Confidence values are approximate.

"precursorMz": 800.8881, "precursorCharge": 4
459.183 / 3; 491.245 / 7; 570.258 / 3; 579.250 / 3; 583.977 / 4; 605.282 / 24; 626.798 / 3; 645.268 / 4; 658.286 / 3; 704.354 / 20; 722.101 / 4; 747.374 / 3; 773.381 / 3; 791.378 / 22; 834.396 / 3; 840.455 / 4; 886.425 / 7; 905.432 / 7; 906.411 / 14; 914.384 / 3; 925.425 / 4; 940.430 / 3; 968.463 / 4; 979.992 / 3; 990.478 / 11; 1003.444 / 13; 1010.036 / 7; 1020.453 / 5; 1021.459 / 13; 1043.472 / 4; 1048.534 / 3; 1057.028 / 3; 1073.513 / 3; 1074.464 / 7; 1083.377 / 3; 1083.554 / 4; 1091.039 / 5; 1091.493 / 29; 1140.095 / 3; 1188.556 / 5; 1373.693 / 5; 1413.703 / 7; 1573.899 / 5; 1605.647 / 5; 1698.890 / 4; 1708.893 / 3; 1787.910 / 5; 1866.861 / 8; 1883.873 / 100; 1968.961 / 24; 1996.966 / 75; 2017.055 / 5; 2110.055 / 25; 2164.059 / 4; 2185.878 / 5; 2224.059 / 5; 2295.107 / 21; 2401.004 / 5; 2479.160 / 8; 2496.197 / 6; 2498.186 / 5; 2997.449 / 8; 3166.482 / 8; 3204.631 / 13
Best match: GQINNSIKDLTDGHFENILADNSVNDQTK (90%)
Modifications: none; Theoretical neutral mass: 3199.5382 Da; Backbone bonds with an ion: 10 of 28; Observed mass: 3199.523 Da; Residues the ladder does not order: G1-H14, F15-N17, D26-K29
Assignments:
491.245: y4
605.282: y5
704.354: y6
791.378: y7
905.432: y8
1020.453: y9
1091.493: y10
747.374: b14(2+)
1883.873: b17
1996.966: b18
2110.055: b19
1091.039: b20(2+)
773.381: y7-H2O
1003.444: y9-NH3
1074.464: y10-NH3
1413.703: y13-H2O
2997.449: y27-H2O
1866.861: b17-NH3
990.478: b18-NH3(2+)
2164.059: b20-NH3
2479.160: b23-H2O
1968.961: a18
459.183: int NDQT

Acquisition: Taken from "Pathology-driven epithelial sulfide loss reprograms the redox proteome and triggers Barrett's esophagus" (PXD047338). The biological material was derived from Homo sapiens. Recorded for this sample: material: esophageal biopsy. Protein cleavage by trypsin. Acquisition was done on timsTOF Pro 2.